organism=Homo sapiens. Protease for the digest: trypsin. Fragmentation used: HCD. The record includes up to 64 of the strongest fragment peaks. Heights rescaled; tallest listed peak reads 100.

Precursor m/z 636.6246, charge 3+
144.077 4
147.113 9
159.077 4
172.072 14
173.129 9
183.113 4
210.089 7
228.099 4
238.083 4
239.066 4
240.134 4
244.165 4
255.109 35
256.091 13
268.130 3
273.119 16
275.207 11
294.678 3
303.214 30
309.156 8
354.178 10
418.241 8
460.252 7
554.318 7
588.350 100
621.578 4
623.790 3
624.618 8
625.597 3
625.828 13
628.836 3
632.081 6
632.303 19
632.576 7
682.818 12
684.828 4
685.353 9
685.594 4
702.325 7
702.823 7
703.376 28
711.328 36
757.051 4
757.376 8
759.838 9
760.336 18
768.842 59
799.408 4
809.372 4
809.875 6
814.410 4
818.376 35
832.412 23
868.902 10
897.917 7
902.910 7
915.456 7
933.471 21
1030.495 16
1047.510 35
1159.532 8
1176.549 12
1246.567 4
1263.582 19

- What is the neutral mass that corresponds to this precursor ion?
  1906.852 Da. Working: subtract the proton mass 1.00728 from the m/z, then multiply by 3.

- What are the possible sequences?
  NGTVDGTSENTEDGLDRK
Estimated confidence: confident, 99%
Close rivals: none

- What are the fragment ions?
  147.11	y1
303.21	y2
418.24	y3
588.35	y5
294.68	y5(2+)
703.38	y6
832.41	y7
933.47	y8
1047.51	y9
1176.55	y10
1263.58	y11
682.82	y12(2+)
711.33	y13(2+)
768.84	y14(2+)
818.38	y15(2+)
868.90	y16(2+)
172.07	b2
273.12	b3
814.41	y7-H2O
915.46	y8-H2O
1159.53	y10-NH3
1246.57	y11-NH3
702.33	y13-H2O(2+)
702.82	y13-NH3(2+)
759.84	y14-H2O(2+)
760.34	y14-NH3(2+)
809.37	y15-H2O(2+)
255.11	b3-H2O
256.09	b3-NH3
354.18	b4-H2O
144.08	a2
159.08	internal GT
809.88	y15-H2O(2+) M+1

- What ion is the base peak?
  The identity of the m/z 588.350 peak is y5: the last 5 residues (GLDRK), charge 1+.